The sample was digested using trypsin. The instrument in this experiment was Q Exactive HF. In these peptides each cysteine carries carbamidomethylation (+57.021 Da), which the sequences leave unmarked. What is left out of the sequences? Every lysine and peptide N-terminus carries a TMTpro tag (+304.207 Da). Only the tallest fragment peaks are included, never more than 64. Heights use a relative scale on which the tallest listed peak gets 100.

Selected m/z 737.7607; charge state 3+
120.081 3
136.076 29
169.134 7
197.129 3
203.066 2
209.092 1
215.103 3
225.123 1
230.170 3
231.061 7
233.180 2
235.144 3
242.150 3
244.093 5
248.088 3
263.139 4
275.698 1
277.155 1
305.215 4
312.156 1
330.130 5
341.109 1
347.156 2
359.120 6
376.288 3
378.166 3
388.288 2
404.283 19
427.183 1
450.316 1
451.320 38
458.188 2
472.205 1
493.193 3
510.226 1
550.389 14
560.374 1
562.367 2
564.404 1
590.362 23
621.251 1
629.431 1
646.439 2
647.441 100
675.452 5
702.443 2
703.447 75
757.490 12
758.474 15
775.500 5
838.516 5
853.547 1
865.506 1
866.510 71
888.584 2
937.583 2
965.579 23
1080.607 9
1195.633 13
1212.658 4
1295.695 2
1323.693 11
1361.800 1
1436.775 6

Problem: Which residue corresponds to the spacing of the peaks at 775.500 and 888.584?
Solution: gap=113.084; residue=leucine or isoleucine (L/I); residue mass=113.084

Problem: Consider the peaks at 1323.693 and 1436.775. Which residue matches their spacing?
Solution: The spacing of 113.082 matches leucine or isoleucine (L/I), whose residue mass is 113.084.

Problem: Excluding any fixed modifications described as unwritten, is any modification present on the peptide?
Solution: No modification to report.

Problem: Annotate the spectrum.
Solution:
451.320 → y1
550.389 → y2
275.698 → y2^2
647.441 → y3
775.500 → y4
888.584 → y5
404.283 → b1
590.362 → b2
703.447 → b3
866.510 → b4
965.579 → b5
1080.607 → b6
1195.633 → b7
1323.693 → b8
1436.775 → b9
629.431 → y3-H2O
757.490 → y4-H2O
758.474 → y4-NH3
376.288 → a1
562.367 → a2
675.452 → a3
838.516 → a4
937.583 → a5
1295.695 → a8
169.134 → int PV-CO
197.129 → int PV
203.066 → int DD-CO
215.103 → int VD
231.061 → int DD
235.144 → int YV-CO
242.150 → int QL
244.093 → int DQ
263.139 → int YV
277.155 → int LY
330.130 → int VDD
359.120 → int DDQ
378.166 → int YVD
458.188 → int VDDQ
472.205 → int DDQL
493.193 → int YVDD
136.076 → Y immonium
305.215 → whole tag

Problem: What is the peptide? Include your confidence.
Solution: VWLYVDDQLQPVK - 0.99